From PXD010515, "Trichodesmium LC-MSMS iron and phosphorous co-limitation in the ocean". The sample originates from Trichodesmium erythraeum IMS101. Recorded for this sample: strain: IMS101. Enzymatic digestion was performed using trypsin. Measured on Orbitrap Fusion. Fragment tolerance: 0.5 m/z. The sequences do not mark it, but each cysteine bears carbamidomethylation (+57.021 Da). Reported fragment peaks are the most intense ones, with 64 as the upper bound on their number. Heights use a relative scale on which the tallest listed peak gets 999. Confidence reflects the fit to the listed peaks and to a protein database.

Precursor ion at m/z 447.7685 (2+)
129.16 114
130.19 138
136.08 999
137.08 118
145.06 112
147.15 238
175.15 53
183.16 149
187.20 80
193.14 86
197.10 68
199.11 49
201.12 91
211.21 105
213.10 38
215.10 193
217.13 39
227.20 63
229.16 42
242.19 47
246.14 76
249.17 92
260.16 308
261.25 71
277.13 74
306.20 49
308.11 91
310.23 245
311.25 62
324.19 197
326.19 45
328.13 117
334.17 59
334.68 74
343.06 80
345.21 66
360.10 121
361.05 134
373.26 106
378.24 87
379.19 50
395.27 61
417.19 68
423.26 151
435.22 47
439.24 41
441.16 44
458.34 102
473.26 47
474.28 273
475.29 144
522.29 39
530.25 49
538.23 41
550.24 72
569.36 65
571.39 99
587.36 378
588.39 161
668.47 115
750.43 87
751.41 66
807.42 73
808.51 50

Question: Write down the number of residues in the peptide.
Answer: 8 amino acid residues.

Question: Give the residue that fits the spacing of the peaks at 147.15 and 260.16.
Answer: The gap amounts to 113.01; the matching residue is leucine or isoleucine (L/I) at residue mass 113.08.

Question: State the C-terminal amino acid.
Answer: Lysine, i.e. K.

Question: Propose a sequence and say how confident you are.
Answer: SGYLTLLK
Reliability: 0.99

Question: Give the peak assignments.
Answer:
* 129.16 = y1-H2O
* 136.08 = imm. Y
* 145.06 = b2
* 147.15 = y1
* 242.19 = y2-H2O
* 260.16 = y2
* 308.11 = b3
* 373.26 = y3
* 474.28 = y4
* 522.29 = b5
* 569.36 = y5-H2O
* 587.36 = y5
* 588.39 = y5 M+1
* 750.43 = y6
* 807.42 = y7

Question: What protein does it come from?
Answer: DUF4384 domain-containing protein (Tery_1104, Q116V5), residues 160 to 167.

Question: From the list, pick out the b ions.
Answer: b2, b3 and b5.